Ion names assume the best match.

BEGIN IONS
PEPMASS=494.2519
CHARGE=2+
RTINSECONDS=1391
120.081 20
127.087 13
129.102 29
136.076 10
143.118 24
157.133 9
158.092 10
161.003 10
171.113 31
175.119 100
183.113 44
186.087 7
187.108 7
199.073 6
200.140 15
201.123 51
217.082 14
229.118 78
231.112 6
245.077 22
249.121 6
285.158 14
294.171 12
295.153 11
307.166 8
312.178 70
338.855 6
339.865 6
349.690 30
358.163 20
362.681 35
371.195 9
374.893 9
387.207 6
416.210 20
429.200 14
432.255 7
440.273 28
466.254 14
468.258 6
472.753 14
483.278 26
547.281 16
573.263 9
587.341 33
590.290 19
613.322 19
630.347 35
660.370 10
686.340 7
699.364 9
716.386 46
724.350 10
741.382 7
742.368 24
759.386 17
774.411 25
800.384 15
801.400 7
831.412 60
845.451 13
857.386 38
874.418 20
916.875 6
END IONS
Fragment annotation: 120.081 immonium F, 158.092 y1-NH3, 175.119 y1, 201.123 a2, 217.082 DE-CO internal, 229.118 b2, 245.077 DE internal, 295.153 y2-NH3, 307.166 y4-NH3++, 312.178 y2, 358.163 b3, 371.195 y5-H2O++, 429.200 y6-NH3++, 466.254 y3-NH3, 483.278 y3, 613.322 y4-NH3, 630.347 y4, 741.382 y5-H2O, 742.368 y5-NH3, 759.386 y5, 857.386 y6-NH3, 874.418 y6
Plausible peptides:
- LDEFK(carb)HR [90%]
PTMs: carbamylation on K5; Chemical formula: C43H66N14O13; Theoretical neutral mass: 986.4934 Da; Share of listed intensity explained: 47%; Bond coverage: 6 of 6; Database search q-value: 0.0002; Precursor neutral mass: 986.489 Da; Order not shown by the fragments: none

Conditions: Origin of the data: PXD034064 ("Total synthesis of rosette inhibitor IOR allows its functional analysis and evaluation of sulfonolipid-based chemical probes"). Protease for the digest: trypsin.